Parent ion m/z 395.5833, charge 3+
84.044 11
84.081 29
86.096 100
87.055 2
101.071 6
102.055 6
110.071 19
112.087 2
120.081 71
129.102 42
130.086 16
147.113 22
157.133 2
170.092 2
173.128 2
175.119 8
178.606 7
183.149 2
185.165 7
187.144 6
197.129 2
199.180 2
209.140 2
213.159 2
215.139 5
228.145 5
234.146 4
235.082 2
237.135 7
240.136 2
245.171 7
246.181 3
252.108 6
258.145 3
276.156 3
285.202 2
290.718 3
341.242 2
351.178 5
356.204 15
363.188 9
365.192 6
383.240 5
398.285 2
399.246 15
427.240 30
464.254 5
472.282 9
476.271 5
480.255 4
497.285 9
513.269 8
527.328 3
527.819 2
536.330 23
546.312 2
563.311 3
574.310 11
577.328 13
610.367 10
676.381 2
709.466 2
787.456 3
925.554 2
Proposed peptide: LKRPLTLSEK
Chance of being right: 99%
Modifications: none | Chemical formula: C53H97N15O15 | Monoisotopic mass: 1183.7289 Da | Error: -0.7 ppm | Explained intensity: 47% | From protein: Probable aconitate hydratase, mitochondrial (aco-2, P34455) | Location: 56-65 | Species: Caenorhabditis elegans | Neutral mass: 1183.728 Da
Peak identities:
imm(E-H2O): 84.044
imm(K-NH3): 84.081
imm(L/I): 86.096
imm(E): 102.055
imm(R-NH3): 112.087
y1-H2O: 129.102
y1-NH3: 130.086
y1: 147.113
y2-H2O: 258.145
y2: 276.156
y3: 363.188
b3: 398.285
y8++: 472.282
y4: 476.271
y9-H2O++: 527.328
y9-NH3++: 527.819
y9++: 536.330
b6: 709.466
y7: 787.456
y8-H2O: 925.554
Probable second peptide in the scan: RAQAFLNHVK (3+), giving b2 228.145, y2 246.181, b3 356.204, y3 383.240, b4 427.240, y4 497.285, b5 574.310, y5 610.367

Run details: The sample comes from Caenorhabditis elegans. Experimental condition: material: whole animals, neuronal proteins labelled by TurboID; genotype: pkc-1(nj3) loss of function; pan-neuronal TurboID; time: young adult; extract: streptavidin-enriched proteins, total peptides. Digestion of the proteins employed trypsin. Instrument: Q Exactive HF, HCD.